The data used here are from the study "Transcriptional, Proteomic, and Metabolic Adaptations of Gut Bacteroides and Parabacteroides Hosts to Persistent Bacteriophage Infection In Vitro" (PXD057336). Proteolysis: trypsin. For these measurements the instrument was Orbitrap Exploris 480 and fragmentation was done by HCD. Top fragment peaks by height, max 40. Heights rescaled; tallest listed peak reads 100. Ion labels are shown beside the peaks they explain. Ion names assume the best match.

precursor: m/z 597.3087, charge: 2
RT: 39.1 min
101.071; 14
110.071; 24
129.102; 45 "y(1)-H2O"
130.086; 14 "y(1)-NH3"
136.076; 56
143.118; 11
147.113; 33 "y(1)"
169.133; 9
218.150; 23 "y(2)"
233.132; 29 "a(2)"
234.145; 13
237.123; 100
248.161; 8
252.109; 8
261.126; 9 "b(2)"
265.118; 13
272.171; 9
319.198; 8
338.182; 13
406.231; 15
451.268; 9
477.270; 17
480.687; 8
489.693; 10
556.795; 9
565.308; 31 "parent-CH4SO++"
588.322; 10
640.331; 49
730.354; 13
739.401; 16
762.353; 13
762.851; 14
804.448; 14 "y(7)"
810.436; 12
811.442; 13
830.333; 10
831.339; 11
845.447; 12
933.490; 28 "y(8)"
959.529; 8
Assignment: M[+15.9949]IESLKEEAK
ID confidence: good
Next best: nothing close
Modifications: oxidation on M1; Formula: C50H88N12O19S; Monoisotopic mass: 1192.6009 Da; Mass error: +1.6 ppm; Intensity explained: 30%; Cleavages seen: 4 of 9; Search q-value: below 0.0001; Protein match: Ribonuclease Y (rny, A0A139KXS6); Taxon: Bacteroides intestinalis; Neutral mass: 1192.603 Da; Order taken from the database: M1-I2, S4-E8
Likely also present: TYGGHGEQM[+15.9949]AVYASTAK (3+, m/z 596.27): 265.118 (b(2)); 319.198 (y(3)); 406.231 (y(4)); 477.270 (y(5)); 640.331 (y(6)); 739.401 (y(7)); 810.436 (y(8))